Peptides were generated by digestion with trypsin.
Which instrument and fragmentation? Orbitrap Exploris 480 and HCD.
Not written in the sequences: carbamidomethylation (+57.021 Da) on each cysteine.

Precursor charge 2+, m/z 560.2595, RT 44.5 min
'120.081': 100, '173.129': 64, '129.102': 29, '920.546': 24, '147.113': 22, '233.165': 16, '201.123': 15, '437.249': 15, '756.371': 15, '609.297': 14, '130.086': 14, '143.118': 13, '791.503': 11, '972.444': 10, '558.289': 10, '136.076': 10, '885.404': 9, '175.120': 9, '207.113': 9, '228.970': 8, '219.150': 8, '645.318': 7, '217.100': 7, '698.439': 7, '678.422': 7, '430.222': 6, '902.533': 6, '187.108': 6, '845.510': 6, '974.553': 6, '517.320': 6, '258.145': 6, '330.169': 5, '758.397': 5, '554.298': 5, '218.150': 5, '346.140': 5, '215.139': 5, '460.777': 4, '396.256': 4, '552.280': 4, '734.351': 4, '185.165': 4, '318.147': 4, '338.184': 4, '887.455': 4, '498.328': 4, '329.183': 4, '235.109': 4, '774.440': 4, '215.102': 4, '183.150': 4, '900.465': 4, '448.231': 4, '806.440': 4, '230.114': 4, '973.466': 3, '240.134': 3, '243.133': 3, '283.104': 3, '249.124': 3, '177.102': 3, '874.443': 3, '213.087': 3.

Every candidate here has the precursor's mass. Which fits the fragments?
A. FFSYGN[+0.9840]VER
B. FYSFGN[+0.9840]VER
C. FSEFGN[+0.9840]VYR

(C)

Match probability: 0.99
Marked peaks: y1 at 175.12; y2 at 338.18; y3 at 437.25; y4 at 552.28; y5 at 609.30; y6 at 756.37; y7 at 885.40; y8 at 972.44; b2 at 235.11; b2-H2O at 217.10; b3-H2O at 346.14; a2 at 207.11; Imm-F at 120.08; Imm-Y at 136.08